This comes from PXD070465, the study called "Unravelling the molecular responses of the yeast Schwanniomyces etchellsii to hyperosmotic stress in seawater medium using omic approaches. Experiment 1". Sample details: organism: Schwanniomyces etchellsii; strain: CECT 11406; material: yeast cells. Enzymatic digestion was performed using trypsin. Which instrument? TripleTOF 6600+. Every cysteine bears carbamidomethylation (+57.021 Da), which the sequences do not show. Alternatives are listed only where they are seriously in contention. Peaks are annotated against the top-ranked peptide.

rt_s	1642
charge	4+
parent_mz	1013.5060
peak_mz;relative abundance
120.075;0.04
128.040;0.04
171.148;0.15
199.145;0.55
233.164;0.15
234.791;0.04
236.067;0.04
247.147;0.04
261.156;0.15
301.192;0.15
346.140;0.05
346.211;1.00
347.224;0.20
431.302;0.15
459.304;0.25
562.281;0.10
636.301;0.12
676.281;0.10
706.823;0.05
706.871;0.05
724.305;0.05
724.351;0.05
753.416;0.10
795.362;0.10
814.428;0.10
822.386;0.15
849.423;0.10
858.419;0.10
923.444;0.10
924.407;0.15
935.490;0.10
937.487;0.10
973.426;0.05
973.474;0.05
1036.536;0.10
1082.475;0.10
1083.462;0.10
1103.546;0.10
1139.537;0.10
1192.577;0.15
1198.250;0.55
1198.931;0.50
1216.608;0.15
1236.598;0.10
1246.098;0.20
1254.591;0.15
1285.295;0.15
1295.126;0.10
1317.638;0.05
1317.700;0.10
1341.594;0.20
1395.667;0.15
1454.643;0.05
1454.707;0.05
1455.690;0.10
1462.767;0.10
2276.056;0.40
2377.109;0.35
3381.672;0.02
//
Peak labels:
- 795.362: y8
- 924.407: y9
- 1082.475: y11
- 1341.594: y14
- 1454.707: y15
- 2276.056: y23
- 2377.109: y24
- 1295.126: y26(2+)
- 1198.250: y35(3+)
- 199.145: b2
- 346.211: b3
- 459.304: b4
- 1462.767: b13
- 1236.598: y25-18(2+)
- 171.148: a2
- 431.302: a4
- 247.147: VF internal
Peptide call: VVFIPDYNVSKAEVITPASDLSNHISTAGTEASGTSNMK (probable)
Molecular formula: C175H280N46O62S; Calculated monoisotopic mass: 4049.9892 Da; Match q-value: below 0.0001; Precursor neutral mass: 4049.995 Da